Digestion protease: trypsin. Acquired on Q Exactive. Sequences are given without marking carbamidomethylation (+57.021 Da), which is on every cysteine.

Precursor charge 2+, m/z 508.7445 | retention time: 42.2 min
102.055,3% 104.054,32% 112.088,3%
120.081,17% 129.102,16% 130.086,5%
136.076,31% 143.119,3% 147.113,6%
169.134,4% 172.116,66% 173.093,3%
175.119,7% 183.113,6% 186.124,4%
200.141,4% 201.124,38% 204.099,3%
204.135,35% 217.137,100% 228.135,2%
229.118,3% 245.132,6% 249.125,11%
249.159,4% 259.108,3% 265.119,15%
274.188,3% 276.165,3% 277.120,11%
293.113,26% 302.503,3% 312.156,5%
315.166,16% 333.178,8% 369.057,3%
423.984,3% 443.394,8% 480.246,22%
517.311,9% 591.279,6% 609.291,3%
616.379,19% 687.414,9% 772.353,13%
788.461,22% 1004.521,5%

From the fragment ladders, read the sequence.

The precursor has m/z 508.7445 and charge 2+, which gives a neutral mass of 1015.474 Da.

y ions: C-terminus first, starting mass water plus a proton (19.018):
y1 147.113: +128.095 = K
y2 204.135: +57.022 = G
y3 333.178: +129.043 = E
y4 480.246: +147.068 = F
y5 609.291: +129.045 = E
y6 772.353: +163.062 = Y
Subtracting the last y ion from MH+: 244.13 = a mass that would fit F + P, or L/I + M

The steps fix {244.13}YEFEGK, where a mass stands for residues that they leave open.

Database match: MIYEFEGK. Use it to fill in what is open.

The gap of 244.13 is MI, calculated 244.125.
Peptide mass: 1015.468 Da (calculated).

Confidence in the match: 99%
Annotated peaks: 102.055 (immonium E) | 104.054 (immonium M) | 120.081 (immonium F) | 129.102 (y(1)-H2O) | 130.086 (y(1)-NH3) | 136.076 (immonium Y) | 147.113 (y(1)) | 186.124 (y(2)-H2O) | 204.135 (y(2)) | 217.137 (a(2)) | 245.132 (b(2)) | 249.125 (int EF-CO) | 259.108 (int EF-H2O) | 265.119 (int YE-CO) | 277.120 (int EF) | 293.113 (int YE) | 315.166 (y(3)-H2O) | 333.178 (y(3)) | 480.246 (y(4)) | 591.279 (y(5)-H2O) | 609.291 (y(5)) | 772.353 (y(6))
Likely also present: DLTAVQITR (2+), giving 175.119 (y(1)) | 229.118 (b(2)) | 276.165 (y(2)) | 517.311 (y(4)) | 616.379 (y(5)) | 687.414 (y(6)) | 788.461 (y(7))